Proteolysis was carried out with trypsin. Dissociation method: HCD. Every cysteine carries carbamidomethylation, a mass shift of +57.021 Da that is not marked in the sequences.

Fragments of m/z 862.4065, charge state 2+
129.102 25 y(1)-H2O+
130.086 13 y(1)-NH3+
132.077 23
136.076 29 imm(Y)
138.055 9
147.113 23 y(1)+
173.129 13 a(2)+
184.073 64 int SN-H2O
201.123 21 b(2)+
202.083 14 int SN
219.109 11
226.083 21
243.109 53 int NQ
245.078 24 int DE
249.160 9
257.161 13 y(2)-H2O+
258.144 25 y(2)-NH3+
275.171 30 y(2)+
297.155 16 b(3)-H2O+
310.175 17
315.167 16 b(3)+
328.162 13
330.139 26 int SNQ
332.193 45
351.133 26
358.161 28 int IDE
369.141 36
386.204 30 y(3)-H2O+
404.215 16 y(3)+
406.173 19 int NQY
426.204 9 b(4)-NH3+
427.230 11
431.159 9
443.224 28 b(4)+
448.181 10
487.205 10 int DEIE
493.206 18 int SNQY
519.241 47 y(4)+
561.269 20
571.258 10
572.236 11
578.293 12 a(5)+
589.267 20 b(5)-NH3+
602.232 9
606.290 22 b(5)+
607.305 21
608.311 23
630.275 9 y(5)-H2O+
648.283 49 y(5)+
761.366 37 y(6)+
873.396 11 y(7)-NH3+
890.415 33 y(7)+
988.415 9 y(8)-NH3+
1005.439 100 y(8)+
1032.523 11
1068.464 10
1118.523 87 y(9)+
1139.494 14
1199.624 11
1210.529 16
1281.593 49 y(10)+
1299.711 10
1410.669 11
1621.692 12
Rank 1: LSNQYIDEIEDEQK
Estimated confidence: almost certain
Other candidates: none close
Formula: C73H114N18O30
Calculated monoisotopic mass: 1722.7948 Da
Error: +2.1 ppm
Share of listed intensity explained: 71%
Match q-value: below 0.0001
Measured neutral mass: 1722.798 Da